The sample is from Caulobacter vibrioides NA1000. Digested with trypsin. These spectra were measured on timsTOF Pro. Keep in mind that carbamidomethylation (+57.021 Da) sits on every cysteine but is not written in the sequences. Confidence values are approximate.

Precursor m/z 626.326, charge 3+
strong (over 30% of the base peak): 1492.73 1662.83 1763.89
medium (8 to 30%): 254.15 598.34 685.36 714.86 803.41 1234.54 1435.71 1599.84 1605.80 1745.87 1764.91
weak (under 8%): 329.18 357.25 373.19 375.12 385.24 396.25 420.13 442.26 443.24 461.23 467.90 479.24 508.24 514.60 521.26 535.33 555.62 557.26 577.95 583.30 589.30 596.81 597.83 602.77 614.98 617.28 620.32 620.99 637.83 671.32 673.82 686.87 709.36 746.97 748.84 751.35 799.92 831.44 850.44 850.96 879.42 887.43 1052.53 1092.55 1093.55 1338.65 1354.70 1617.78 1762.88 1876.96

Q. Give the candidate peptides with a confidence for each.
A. LTGIGPM(ox)VGHNVSHSNIK
Reliability: very strong, 99%

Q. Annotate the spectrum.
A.
254.15: b3-H2O
329.18: int(TGIG)
385.24: b4
442.26: b5
596.81: b12^2+
598.34: y5
620.32: precursor-H2O^3+
685.36: y6
709.36: y13-H2O^2+
803.41: y15^2+
1092.55: y10
1093.55: b11
1338.65: y12
1435.71: y13
1492.73: y14
1605.80: y15
1617.78: b16
1662.83: y16
1745.87: y17-H2O
1763.89: y17
1876.96: precursor

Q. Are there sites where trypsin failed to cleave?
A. No.

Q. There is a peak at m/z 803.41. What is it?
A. The annotation at m/z 803.41 is y15^2+, which stands for the last 15 residues (IGPMVGHNVSHSNIK), charge 2+.